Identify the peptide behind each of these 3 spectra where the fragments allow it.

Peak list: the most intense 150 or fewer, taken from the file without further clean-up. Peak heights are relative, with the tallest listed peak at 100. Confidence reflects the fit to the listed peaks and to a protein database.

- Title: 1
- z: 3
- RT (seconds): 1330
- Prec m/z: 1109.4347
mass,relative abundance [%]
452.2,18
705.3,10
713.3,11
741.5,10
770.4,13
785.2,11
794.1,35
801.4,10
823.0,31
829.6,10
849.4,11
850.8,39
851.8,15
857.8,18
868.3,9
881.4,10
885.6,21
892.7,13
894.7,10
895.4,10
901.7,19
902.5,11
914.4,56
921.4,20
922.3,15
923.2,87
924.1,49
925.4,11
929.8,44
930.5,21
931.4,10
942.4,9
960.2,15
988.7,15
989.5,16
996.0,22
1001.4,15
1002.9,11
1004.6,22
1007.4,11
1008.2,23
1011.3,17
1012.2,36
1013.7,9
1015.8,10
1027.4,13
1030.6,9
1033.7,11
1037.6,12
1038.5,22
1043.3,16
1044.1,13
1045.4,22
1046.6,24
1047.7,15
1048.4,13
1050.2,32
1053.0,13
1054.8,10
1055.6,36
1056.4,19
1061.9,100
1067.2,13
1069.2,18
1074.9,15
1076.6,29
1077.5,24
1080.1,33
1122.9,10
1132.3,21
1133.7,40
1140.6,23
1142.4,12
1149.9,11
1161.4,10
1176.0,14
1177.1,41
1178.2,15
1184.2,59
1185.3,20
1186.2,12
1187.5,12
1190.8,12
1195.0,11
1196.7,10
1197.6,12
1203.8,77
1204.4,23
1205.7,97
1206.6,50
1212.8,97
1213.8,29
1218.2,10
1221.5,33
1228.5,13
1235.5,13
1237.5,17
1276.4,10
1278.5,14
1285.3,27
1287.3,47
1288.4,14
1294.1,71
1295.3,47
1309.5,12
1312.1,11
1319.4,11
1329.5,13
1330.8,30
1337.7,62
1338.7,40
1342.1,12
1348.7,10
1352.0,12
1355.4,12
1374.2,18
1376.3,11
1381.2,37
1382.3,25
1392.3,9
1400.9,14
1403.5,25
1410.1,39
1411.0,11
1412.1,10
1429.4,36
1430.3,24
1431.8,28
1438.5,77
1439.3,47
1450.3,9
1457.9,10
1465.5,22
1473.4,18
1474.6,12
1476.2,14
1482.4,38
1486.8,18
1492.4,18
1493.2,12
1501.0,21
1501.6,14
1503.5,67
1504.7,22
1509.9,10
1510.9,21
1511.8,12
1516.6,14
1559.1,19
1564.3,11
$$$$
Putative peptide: unassigned
Measured neutral mass: 3325.282 Da

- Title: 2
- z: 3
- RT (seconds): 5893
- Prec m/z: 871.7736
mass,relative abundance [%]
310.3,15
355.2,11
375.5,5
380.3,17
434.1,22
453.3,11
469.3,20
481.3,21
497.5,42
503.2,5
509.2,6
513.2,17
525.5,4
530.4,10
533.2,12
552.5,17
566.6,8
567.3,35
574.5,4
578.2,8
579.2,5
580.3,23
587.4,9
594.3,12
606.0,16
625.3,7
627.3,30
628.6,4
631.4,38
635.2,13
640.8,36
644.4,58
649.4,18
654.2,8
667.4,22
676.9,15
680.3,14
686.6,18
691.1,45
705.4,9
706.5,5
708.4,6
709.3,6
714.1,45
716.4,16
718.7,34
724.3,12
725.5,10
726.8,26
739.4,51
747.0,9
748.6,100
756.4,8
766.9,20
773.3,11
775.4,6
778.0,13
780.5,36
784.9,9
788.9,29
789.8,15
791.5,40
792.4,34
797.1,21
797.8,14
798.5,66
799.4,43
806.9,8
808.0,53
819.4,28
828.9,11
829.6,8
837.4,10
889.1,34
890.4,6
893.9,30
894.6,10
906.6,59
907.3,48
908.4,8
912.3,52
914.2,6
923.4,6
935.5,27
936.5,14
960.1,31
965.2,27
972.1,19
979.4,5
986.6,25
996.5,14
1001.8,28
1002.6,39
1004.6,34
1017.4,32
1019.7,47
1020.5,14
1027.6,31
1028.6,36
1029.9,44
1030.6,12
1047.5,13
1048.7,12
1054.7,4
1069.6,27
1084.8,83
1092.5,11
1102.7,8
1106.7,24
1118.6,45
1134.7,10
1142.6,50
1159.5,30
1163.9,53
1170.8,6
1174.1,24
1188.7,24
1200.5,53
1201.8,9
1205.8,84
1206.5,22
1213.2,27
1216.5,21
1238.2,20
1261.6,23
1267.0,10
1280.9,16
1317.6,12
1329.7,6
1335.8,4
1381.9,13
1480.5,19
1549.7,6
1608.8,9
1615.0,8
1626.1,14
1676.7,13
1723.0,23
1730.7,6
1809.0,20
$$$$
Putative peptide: TILDDLRAED(-h2o)HFSVIDFNQNIR - 50%; else TILDDLRAEDHFS(-h2o)VIDFNQNIR - 5%
The doubt is over which residue is modified.
Measured neutral mass: 2612.299 Da
Assignments (first sequence):
748.6: b13(2+)
1205.8: y10
906.6: y7
644.4: y5
1163.9: b20(2+)
1200.5: y20(2+)
912.3: b16(2+)
1019.7: y8
1118.6: y9
497.5: y12(3+)
791.5: y6
631.4: b11(2+)
1028.6: y17(2+)
1027.6: b9
893.9: y15(2+)
1188.7: y10-NH3
1106.7: b19(2+) or b10-H2O
972.1: y16(2+)
310.3: b3-H2O
676.9: y11(2+)
530.4: y4
1335.8: y11-NH3

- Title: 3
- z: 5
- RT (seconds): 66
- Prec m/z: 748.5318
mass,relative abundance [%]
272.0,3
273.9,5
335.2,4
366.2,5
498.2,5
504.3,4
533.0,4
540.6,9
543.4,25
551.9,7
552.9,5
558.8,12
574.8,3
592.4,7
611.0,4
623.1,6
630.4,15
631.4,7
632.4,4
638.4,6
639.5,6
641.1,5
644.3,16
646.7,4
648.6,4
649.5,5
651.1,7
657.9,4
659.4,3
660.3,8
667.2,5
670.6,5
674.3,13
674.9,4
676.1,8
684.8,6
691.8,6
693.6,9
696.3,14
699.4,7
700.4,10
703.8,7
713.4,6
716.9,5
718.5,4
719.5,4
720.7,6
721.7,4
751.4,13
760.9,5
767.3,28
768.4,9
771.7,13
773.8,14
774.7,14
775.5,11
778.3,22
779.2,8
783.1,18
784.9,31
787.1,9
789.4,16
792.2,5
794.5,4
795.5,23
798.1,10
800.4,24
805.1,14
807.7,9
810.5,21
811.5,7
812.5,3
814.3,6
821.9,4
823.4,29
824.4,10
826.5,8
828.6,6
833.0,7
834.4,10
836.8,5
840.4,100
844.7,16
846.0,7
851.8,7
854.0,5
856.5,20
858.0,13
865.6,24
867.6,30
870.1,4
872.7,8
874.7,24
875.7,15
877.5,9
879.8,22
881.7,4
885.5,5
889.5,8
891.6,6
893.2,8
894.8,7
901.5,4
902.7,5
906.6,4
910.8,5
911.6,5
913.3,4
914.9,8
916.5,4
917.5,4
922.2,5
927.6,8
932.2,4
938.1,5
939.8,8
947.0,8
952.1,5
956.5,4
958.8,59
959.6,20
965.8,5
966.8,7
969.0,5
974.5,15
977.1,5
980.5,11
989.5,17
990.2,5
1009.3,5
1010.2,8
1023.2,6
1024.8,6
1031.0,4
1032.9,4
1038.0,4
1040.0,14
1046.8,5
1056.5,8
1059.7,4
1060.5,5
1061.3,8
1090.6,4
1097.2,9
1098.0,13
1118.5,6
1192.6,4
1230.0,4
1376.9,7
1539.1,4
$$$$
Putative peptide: HGSSSGSSSSYGQHGSGSRQSLGHGQHGSGSGQSPSPSR with an M+1 precursor - 45%; else HGSSSGSSSSYGQ(deam)HGSGSRQSLGHGQHGSGSGQSPSPSR - 10%
Measured neutral mass: 3737.623 Da (M+1 peak)
Assignments (first sequence):
784.9: b25-H2O(3+)
543.4: y5
810.5: y17(2+)
974.5: y20(2+)
630.4: y6
631.4: y6+i

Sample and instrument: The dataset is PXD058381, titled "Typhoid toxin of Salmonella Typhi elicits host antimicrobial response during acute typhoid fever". Species sampled: Homo sapiens. Plasma proteomics of human participants challenged with wild-type toxigenic or toxin-negative Salmonella Typhi, compared with uninfected baseline samples. The study asks which host proteins are released in response to typhoid toxin during bacteraemia. Digestion protease: trypsin. Fragment spectra were generated by CID and measured on LTQ Orbitrap Elite. Fragment masses are of low resolution, good to about 0.5 m/z.